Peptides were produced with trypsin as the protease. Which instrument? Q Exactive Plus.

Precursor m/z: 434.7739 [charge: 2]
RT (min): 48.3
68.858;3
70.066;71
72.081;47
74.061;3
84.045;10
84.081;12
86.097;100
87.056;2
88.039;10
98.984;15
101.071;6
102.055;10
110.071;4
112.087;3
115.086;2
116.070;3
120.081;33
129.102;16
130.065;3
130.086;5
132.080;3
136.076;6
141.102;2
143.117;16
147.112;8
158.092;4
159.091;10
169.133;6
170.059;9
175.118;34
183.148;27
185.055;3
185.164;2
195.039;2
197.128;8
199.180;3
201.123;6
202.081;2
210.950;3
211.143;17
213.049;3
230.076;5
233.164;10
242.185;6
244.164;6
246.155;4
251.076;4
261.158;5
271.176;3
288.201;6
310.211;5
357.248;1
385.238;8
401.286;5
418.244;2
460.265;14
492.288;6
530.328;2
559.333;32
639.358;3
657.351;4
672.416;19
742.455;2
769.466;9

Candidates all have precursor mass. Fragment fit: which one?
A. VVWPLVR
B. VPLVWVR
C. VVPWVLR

The answer is B. b and y ions matched: 3 for A, 8 for B and 4 for C.

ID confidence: almost certain
Fragment ions: 175.118: y_1 +R, 460.265: y_3 +WV, 559.333: y_4 +V, 672.416: y_5 +L, 769.466: y_6 +P, 385.238: y_6(2+), 197.128: b_2 +VP, 310.211: b_3 +L, 158.092: y_1-17, 169.133: a_2, 183.148: internal PL-28, 211.143: internal PL, 70.066: imm P, 72.081: imm V, 86.097: imm L/I, 112.087: imm R-17, 159.091: imm W